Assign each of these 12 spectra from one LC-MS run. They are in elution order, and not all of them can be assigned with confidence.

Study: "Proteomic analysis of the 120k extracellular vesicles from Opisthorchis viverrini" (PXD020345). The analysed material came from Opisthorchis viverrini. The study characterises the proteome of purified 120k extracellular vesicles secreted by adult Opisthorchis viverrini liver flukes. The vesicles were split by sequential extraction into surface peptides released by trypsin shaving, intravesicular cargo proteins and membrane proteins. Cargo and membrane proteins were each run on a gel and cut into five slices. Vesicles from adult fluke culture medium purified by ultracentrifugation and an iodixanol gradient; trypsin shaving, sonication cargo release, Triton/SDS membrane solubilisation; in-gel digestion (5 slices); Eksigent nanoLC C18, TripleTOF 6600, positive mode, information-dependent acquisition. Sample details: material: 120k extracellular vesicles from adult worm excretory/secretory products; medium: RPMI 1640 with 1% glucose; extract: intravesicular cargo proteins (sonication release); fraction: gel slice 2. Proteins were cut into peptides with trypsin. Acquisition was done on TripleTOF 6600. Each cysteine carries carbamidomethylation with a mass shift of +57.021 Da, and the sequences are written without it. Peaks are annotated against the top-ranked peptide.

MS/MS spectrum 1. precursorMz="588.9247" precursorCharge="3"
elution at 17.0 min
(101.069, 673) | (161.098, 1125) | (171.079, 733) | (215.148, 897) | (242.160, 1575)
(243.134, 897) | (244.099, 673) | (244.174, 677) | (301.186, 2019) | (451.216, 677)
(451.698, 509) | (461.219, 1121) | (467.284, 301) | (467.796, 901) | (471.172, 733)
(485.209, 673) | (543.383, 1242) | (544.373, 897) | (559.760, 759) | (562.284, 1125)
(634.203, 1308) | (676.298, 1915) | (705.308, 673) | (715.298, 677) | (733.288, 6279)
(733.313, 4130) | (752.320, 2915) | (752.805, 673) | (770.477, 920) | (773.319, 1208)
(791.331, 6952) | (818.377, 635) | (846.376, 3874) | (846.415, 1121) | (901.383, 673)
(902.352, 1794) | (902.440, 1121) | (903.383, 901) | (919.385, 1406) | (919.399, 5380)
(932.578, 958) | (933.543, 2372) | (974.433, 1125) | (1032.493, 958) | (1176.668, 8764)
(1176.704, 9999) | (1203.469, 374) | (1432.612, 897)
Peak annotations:
301.186  y3 +PGK
461.219  y4 +C
562.284  y5 +T
676.298  y6 +N
791.331  y7 +D
919.399  y8 +Q
1032.493  y9 +I
471.172  b4
733.288  b6 +YV
846.376  b7 +I
974.433  b8 +Q
1203.469  b10 +DN
773.319  y7-H2O
901.383  y8-H2O
902.352  y8-NH3
451.698  y8-NH3++
715.298  b6-H2O
705.308  a6
818.377  a7
101.069  imm(Q)
Peptide matches:
1) MDHSYVIQDNTCPGK [0.99]
Elemental formula: C73H113N21O26S2

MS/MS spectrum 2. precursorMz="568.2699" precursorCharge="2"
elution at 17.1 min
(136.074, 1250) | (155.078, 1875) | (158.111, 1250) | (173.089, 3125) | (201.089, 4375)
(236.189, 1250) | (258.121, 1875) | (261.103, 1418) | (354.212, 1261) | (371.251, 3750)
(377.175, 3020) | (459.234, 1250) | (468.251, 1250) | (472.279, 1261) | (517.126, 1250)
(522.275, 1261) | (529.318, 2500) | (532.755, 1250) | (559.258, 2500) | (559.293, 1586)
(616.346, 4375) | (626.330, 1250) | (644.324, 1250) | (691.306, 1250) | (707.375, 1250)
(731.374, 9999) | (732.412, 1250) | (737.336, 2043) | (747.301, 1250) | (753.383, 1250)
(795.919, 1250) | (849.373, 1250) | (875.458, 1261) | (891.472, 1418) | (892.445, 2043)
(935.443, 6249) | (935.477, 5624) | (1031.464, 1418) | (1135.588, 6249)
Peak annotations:
371.251  y3 +PVR
472.279  y4 +T
529.318  y5 +G
616.346  y6 +S
731.374  y7 +D
935.443  y9 +GF
468.251  y9++
532.755  y10++ +E
201.089  b2 +AE
354.212  y3-NH3
459.234  y9-H2O++
747.301  b8-H2O
173.089  a2
559.258  p-H2O++
Peptide matches:
1) AEGFDSGTPVR [0.99]
Elemental formula: C48H74N14O18

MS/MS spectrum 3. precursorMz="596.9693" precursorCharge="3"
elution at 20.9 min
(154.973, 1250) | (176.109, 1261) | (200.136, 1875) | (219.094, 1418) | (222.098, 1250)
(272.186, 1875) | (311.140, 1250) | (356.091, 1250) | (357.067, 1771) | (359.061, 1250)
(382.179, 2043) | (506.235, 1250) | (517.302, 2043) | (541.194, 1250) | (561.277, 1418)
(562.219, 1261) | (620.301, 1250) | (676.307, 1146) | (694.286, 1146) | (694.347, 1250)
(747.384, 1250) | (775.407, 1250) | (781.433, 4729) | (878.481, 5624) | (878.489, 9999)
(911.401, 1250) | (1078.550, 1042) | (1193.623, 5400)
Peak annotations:
781.433  y7
878.481  y8 +P
311.140  b2 +YF
382.179  b3 +A
911.401  b9
506.235  b5-H2O
Peptide matches:
1) YFAAASTQAPPNVAQPR [0.90]
Elemental formula: C80H121N23O24

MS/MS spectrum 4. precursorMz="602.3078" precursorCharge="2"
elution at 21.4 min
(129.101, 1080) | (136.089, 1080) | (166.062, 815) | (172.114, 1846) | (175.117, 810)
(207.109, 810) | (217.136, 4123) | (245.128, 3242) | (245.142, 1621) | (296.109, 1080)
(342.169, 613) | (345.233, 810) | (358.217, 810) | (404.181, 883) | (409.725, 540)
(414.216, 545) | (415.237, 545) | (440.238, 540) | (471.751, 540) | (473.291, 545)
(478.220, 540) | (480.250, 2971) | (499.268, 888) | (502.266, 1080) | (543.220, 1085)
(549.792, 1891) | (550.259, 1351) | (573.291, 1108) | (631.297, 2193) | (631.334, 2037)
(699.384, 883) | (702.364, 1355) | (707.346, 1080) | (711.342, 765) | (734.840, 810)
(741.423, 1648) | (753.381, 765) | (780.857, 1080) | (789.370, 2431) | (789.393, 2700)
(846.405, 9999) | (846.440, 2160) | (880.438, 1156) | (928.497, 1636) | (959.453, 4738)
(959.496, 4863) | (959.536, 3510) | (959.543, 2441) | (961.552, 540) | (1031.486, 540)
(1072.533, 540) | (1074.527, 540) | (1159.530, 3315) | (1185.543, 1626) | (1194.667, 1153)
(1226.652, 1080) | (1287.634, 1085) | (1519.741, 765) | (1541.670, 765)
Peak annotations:
175.117  y1 +R
404.181  y3 +ND
631.334  y5 +NI
702.364  y6 +A
789.393  y7 +S
846.405  y8 +G
959.496  y9 +I
480.250  y9++
1072.533  y10 +I
245.128  b2 +MI
358.217  b3 +I
415.237  b4 +G
502.266  b5 +S
573.291  b6 +A
499.268  y4-H2O
471.751  y9-NH3++
217.136  a2
Peptide matches:
1) MIIGSANINDR [0.99]
Elemental formula: C49H86N16O17S

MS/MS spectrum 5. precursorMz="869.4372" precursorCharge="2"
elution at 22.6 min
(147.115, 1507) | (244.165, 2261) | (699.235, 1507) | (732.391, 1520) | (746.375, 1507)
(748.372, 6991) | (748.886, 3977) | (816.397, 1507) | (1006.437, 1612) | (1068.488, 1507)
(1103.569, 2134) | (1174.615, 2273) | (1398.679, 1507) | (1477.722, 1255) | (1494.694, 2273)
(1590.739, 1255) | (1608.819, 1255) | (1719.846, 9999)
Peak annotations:
147.115  y1 +K
244.165  y2 +P
732.391  y6
1174.615  y10
1398.679  y12 +SH
748.372  y13++ +P
1608.819  y14 +L
1494.694  b13
1477.722  y13-H2O
748.886  y13++ isotope
Peptide matches:
1) ELPSHAEEIPVEYPK [0.99]
Elemental formula: C79H120N18O26

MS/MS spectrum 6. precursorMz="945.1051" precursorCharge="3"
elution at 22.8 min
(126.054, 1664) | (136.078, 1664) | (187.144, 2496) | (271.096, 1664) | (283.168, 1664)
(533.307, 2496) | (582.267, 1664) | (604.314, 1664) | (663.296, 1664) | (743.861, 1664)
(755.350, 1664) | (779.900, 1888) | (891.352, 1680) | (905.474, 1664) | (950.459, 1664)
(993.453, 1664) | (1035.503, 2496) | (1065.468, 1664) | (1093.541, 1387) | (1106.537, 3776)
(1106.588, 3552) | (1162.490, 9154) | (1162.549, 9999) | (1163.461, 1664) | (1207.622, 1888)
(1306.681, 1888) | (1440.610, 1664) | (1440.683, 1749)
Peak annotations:
533.307  y5
950.459  y9
1065.468  y10 +D
1162.490  y11 +P
663.296  y12++ +Y
1440.610  y13 +D
1035.503  b9
1106.537  b10 +A
1207.622  b11 +T
604.314  b11++
1306.681  b12 +V
891.352  y17-NH3++
187.144  a2
136.078  imm(Y)
Peptide matches:
1) TIDQLHQQAATVSDYPDCDAATIGSR [0.90]
Elemental formula: C117H185N35O45S

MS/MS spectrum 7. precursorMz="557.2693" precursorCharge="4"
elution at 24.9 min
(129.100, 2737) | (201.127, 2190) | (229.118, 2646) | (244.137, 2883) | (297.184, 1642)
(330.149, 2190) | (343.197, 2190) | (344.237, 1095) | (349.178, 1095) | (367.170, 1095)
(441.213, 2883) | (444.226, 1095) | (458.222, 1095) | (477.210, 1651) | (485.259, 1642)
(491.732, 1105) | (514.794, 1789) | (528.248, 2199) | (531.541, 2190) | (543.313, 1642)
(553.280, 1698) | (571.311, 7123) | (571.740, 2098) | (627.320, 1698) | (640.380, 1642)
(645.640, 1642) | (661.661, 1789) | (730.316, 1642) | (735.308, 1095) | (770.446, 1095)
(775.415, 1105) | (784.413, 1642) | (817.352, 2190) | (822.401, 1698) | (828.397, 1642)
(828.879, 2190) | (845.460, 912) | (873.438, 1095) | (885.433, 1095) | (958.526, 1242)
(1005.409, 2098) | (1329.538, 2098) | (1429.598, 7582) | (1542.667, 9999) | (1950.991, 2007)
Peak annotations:
441.213  y3 +HER
528.248  y4 +S
330.149  y5++ +M
730.316  y6 +A
817.352  y7 +S
1005.409  y9 +GM
571.740  y10++ +H
1429.598  y13 +TAD
477.210  y13+++
1542.667  y14 +L
828.397  y15++ +I
661.661  y18+++ +VDI
244.137  b2 +DK
343.197  b3 +V
458.222  b4 +D
571.311  b5 +I
784.413  b15++
553.280  b5-H2O
775.415  b15-H2O++
543.313  a5
229.118  int. DI
Peptide matches:
1) DKVDIILTADHGMSAMSHER [0.99]
Elemental formula: C92H152N28O32S2

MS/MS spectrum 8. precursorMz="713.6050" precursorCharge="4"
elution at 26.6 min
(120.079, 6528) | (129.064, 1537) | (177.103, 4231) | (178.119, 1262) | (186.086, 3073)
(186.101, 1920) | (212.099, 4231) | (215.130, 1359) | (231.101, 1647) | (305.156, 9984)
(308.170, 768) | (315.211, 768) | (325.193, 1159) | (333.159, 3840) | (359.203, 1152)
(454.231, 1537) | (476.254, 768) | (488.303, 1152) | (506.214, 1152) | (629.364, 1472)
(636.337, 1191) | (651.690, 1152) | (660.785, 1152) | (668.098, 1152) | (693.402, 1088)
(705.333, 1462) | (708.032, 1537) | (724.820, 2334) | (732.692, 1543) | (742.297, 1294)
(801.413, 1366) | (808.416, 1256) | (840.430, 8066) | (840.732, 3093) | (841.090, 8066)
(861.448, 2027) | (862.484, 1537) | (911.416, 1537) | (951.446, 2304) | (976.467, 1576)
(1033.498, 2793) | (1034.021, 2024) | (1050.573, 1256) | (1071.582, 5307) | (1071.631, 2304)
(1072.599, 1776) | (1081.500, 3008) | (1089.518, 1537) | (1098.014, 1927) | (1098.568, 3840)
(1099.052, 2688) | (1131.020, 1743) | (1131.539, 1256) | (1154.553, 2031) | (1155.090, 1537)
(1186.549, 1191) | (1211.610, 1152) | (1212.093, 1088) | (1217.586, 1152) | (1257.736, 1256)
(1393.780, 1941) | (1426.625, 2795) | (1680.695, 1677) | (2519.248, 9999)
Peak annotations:
488.303  y4
359.203  y7++ +SAA
861.448  y9 +GS
1071.582  y11 +PL
1393.780  y14 +HGK
976.467  y18++
1033.498  y19++ +N
1098.014  y20++ +E
1154.553  y21++ +I
1211.610  y22++ +N
2519.248  y23 +P
840.430  y23+++
129.064  b2 +GA
186.086  b3 +G
333.159  b4 +F
1089.518  y20-NH3++
305.156  a4
454.231  int. PNIE
120.079  imm(F)
1072.599  y11 isotope
1212.093  y22++ isotope
Peptide matches:
1) GAGFPNIENEENWHGKPLGSSAAEVIK [0.99]
Elemental formula: C126H191N35O41

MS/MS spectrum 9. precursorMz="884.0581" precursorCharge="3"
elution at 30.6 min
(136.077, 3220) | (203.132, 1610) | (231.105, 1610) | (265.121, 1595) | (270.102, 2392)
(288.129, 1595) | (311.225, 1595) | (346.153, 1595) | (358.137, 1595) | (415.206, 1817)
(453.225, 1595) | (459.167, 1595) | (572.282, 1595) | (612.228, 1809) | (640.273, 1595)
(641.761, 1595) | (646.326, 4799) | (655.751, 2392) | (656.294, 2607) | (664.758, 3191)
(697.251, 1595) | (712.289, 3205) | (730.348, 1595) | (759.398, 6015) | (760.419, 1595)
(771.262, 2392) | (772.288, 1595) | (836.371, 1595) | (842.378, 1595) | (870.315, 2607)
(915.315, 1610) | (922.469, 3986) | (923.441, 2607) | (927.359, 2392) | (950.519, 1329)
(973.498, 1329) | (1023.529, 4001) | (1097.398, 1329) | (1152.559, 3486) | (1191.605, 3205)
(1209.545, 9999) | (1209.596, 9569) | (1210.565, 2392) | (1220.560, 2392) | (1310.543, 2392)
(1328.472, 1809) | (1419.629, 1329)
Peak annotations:
646.326  y5
759.398  y6 +I
922.469  y7 +Y
1023.529  y8 +T
1152.559  y9 +E
1209.596  y10 +G
1210.565  y21++
346.153  b3 +VMD
771.262  b6 +YDM[Oxidation]
870.315  b7 +V
927.359  b8 +G
1328.472  b12
453.225  y7-NH3++
1191.605  y10-H2O
1310.543  b12-H2O
265.121  int. TY
358.137  int. GAND
136.077  imm(Y)
Peptide matches:
1) VMDYDM[Oxidation]VGANDTIGETYIDLENR [0.80]
2) VM[Oxidation]DYDMVGANDTIGETYIDLENR [0.20]

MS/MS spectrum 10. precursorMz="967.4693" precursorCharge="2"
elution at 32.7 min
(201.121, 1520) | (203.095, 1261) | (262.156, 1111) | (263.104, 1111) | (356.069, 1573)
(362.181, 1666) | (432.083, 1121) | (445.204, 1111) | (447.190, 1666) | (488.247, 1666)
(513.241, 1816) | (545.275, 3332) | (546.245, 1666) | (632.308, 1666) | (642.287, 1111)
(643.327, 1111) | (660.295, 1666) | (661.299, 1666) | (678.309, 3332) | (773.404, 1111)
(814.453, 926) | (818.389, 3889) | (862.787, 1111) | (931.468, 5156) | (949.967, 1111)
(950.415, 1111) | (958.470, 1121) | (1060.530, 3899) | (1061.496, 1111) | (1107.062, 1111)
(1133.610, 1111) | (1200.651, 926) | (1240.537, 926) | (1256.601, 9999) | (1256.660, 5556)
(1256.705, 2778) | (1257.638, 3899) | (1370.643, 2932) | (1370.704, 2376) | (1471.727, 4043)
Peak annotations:
262.156  y2 +SR
488.247  y4 +PE
545.275  y5 +G
632.308  y6 +S
818.389  y7 +W
931.468  y8 +L
1060.530  y9 +E
1256.601  y11 +PV
1370.643  y12 +N
1471.727  y13 +T
263.104  b2 +FD
362.181  b3 +V
678.309  b6 +TTN
445.204  b4-H2O
546.245  b5-H2O
660.295  b6-H2O
661.299  b6-NH3
958.470  p-H2O++
201.121  int. VT
Peptide matches:
1) FDVTTNPVELWSGPESR [0.99]
Elemental formula: C86H128N22O29

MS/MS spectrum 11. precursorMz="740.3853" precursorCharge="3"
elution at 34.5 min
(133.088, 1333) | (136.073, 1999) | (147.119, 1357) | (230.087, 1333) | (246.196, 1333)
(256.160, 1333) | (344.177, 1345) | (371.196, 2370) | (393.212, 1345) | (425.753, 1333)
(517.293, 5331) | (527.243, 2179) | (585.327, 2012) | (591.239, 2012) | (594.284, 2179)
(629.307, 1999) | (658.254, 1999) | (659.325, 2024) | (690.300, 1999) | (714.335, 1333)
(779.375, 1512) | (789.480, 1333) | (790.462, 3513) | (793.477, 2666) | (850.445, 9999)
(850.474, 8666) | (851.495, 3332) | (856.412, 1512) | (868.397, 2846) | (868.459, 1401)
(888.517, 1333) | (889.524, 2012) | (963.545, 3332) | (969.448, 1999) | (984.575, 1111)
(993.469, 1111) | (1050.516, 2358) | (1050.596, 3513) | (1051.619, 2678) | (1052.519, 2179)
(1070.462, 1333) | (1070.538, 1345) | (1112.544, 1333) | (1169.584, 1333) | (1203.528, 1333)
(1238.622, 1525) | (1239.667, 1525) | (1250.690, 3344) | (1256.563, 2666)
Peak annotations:
517.293  y5
793.477  y7 +YL
850.474  y8 +G
425.753  y8++
963.545  y9 +L
1050.596  y10 +S
1250.690  y12 +TV
658.254  b7
868.397  b9 +PI
969.448  b10 +T
1070.462  b11 +T
1169.584  b12 +V
1256.563  b13 +S
344.177  y3-NH3
1052.519  b11-H2O
1238.622  b13-H2O
371.196  int. GVDV
136.073  imm(Y)
Peptide matches:
1) SAGPETDPITTVSLGYLGVDVK [0.90]
Elemental formula: C98H159N23O35

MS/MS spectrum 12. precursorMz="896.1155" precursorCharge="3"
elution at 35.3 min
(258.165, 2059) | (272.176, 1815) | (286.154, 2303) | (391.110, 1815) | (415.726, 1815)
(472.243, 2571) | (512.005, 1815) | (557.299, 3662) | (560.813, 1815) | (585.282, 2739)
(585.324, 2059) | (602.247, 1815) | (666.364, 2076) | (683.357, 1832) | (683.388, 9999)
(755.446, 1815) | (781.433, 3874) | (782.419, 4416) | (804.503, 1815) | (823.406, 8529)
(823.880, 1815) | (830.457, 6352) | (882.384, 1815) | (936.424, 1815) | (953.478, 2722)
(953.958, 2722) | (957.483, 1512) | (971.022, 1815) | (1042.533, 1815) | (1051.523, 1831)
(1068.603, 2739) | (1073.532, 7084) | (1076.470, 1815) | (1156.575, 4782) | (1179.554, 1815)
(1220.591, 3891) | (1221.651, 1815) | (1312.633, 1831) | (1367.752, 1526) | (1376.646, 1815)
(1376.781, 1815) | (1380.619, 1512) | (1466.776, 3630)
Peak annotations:
272.176  y2 +PR
683.388  y6
830.457  y7 +F
415.726  y7++
1073.532  y9 +DQ
1220.591  y10 +M[Oxidation]
1376.646  y12 +GV
823.406  y15++ +PTA
953.478  y17++ +PY
1051.523  y19++ +PV
286.154  b2 +WV
585.324  b5 +ADL
781.433  b7 +PV
1367.752  b13
1466.776  b14 +V
666.364  y6-NH3
1042.533  y19-H2O++
1156.575  y21-H2O++
1221.651  b11-H2O
258.165  a2
Peptide matches:
1) WVADLPVPYPTAGVM[Oxidation]DQFPISNPR [0.90]
Elemental formula: C124H184N30O35S